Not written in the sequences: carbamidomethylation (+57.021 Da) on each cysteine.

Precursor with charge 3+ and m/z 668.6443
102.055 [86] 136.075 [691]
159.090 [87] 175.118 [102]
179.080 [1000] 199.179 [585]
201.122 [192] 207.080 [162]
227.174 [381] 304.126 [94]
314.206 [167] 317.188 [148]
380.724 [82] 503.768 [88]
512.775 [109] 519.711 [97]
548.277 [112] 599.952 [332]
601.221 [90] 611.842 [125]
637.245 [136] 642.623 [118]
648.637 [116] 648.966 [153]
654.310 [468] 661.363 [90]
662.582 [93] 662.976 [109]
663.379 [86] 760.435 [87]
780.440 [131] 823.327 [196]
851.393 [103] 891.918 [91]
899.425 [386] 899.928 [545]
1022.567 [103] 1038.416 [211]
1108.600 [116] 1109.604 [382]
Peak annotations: y5 (637.245), y6 +W (823.327), y8 +TN (1038.416), y8 2+ (519.711), y15 2+ (899.425), y15 3+ (599.952), b2 +[+43.0058]-YP (304.126), a1 (179.080), imm E (102.055), imm Y (136.075), imm W (159.090), y15 2+ 13C (899.928)
Possible identities: {"[+43.0058]-YPIEHGIITNWDDMEK": "40%"}

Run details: Origin (species): Homo sapiens. The sample: strain: HepaRG; material: differentiated HepaRG cells. Cleaved with trypsin. Acquisition was done on 6550 iFunnel Q-TOF LC/MS.